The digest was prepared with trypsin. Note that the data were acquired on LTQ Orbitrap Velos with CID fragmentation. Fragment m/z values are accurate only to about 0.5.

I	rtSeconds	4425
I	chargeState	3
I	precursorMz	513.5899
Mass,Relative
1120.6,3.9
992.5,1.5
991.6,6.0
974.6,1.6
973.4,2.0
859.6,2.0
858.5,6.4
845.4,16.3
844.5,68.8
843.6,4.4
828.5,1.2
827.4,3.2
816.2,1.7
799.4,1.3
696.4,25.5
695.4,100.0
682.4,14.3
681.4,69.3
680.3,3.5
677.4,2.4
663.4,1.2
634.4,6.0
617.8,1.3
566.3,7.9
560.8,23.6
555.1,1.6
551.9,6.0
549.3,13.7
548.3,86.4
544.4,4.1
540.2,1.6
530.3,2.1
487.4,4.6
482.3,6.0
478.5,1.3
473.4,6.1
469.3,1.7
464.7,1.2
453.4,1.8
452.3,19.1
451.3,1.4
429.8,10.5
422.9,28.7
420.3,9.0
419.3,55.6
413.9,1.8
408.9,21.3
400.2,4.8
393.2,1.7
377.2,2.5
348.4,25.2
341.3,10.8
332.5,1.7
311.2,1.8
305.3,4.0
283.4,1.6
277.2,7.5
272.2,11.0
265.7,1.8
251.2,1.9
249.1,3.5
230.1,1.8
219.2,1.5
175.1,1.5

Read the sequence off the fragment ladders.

Precursor (3+) at m/z 513.5899: neutral mass 1537.748 Da.

Reading from the C-terminal end, the y series starts at water plus a proton (19.018):
y2 272.2: +253.2 = a mass that would fit P + R
y3 419.3: +147.1 = F
y4 548.3: +129.0 = E
y5 695.4: +147.1 = F
y6 858.5: +163.1 = Y
The gap from the last y ion to the whole peptide (MH+) is 680.3, which corresponds to unidentified residues

Take a proton (1.007) as the start and read the b series from the N-terminus:
b1 452.3: +451.3 = F with the terminal +304.21
b2 566.3: +114.0 = N
b3 681.4: +115.1 = D
b4 844.5: +163.1 = Y
b5 991.6: +147.1 = F
b6 1120.6: +129.0 = E
From the last b ion to the whole peptide (MH+, less water): 400.1 = unidentified residues

Reading, N- to C-terminus: [iTRAQ8plex]-FNDYFEF<253.2> (unresolved stretches are given as masses).

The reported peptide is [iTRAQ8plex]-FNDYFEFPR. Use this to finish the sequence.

- PR: calculated 253.154, observed 253.2
Calculated mass 1537.751 Da; observed 1537.748 Da.

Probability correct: 0.99
What each peak is:
272.2: y2
341.3: b3++
348.4: y5++
419.3: y3
420.3: y3 isotope
422.9: b4++
429.8: y6++
452.3: b1
453.4: b1 isotope
530.3: y4-H2O
544.4: y8++
548.3: y4
549.3: y4 isotope
551.9: b6-H2O++
560.8: b6++
566.3: b2
634.4: b7++
677.4: y5-H2O
681.4: b3
682.4: b3 isotope
695.4: y5
696.4: y5 isotope
827.4: b4-NH3
828.5: b4-NH3 isotope
844.5: b4
845.4: b4 isotope
858.5: y6
859.6: y6 isotope
991.6: b5
992.5: b5 isotope
1120.6: b6